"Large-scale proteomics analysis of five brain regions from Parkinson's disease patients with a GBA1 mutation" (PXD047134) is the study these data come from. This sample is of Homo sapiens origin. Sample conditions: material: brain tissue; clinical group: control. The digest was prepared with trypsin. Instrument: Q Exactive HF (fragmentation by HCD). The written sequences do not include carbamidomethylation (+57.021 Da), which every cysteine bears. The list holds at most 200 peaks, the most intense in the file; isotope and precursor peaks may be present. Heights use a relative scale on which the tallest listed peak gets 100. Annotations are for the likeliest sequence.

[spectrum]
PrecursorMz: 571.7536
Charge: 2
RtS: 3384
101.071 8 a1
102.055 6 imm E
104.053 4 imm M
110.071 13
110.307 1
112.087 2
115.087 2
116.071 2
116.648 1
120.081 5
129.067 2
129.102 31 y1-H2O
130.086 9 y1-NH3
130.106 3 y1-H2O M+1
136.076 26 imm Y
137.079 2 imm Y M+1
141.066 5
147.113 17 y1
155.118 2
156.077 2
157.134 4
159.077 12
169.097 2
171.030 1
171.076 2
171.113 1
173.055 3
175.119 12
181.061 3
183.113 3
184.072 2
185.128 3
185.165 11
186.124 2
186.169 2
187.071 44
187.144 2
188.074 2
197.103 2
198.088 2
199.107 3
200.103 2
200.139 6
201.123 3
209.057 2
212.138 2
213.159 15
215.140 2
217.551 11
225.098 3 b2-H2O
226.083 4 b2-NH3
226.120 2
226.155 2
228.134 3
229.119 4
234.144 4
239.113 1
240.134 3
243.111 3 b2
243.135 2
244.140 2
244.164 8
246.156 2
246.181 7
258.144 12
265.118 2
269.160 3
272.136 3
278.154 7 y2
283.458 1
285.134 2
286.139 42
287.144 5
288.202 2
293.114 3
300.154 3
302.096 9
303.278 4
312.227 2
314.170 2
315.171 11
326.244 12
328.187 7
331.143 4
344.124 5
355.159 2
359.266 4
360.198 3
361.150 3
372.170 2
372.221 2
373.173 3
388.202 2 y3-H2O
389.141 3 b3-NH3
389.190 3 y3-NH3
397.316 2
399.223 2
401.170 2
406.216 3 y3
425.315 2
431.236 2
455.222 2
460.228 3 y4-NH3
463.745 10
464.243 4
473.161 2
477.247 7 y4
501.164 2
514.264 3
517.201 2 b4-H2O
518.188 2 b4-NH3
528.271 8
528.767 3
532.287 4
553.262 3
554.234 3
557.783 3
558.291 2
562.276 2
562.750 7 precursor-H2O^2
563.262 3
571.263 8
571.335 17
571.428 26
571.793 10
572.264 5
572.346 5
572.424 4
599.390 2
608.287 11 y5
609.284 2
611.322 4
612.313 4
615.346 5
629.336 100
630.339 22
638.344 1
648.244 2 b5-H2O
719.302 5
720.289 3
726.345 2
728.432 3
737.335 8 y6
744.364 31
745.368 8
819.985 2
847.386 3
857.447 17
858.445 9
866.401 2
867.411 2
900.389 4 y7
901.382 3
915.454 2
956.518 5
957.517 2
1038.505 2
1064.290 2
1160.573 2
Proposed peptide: QNYEMAQMK - firm
Chemical formula: C47H75N13O16S2
Calculated monoisotopic mass: 1141.4896 Da
Error: +2.7 ppm
Share of listed intensity explained: 19%
From protein: Liprin-alpha-2 (PPFIA2, O75334)
Organism: Homo sapiens
Likely also present: GEVLDPTAANR (2+), giving y1 175.119, b2 187.071, b3 286.139, y3 360.198, b4 399.223, y4 431.236, y5 532.287, y6 629.336, y7 744.364, y8 857.447, y9 956.518